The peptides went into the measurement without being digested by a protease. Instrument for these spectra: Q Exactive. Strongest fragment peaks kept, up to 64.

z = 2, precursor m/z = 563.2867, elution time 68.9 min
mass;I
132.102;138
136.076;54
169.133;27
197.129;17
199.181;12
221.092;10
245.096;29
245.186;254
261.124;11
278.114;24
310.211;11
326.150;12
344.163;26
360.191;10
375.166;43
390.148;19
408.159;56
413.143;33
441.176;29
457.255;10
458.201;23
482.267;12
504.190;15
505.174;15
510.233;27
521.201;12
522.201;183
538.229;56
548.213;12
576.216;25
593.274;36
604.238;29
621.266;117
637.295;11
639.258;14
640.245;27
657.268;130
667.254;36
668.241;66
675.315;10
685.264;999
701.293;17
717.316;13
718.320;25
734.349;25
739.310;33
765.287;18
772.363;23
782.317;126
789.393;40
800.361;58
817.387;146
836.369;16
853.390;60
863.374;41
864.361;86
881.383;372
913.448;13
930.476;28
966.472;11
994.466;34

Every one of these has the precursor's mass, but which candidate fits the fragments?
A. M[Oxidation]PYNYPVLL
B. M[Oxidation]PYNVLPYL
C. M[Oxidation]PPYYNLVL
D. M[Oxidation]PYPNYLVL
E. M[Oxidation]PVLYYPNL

A. Tally of matched b and y ions: 9 for A, 7 for B, 4 for C, 5 for D and 5 for E.

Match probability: 0.99
Annotation: 132.102 y1; 245.186 y2; 245.096 b2; 408.159 b3; 522.201 b4; 685.264 b5; 782.317 b6; 881.383 b7; 994.466 b8; 344.163 b3-CH4SO; 390.148 b3-H2O; 458.201 b4-CH4SO; 504.190 b4-H2O; 505.174 b4-NH3; 621.266 b5-CH4SO; 667.254 b5-H2O; 668.241 b5-NH3; 718.320 b6-CH4SO; 765.287 b6-NH3; 817.387 b7-CH4SO; 863.374 b7-H2O; 864.361 b7-NH3; 930.476 b8-CH4SO; 657.268 a5; 853.390 a7; 966.472 a8; 169.133 internal PV-CO; 197.129 internal PV; 261.124 internal PY; 278.114 internal YN; 310.211 internal PVL; 360.191 internal YPV; 375.166 internal PYN; 441.176 internal YNY; 538.229 internal PYNY; 734.349 internal PYNYPV; 136.076 imm. Y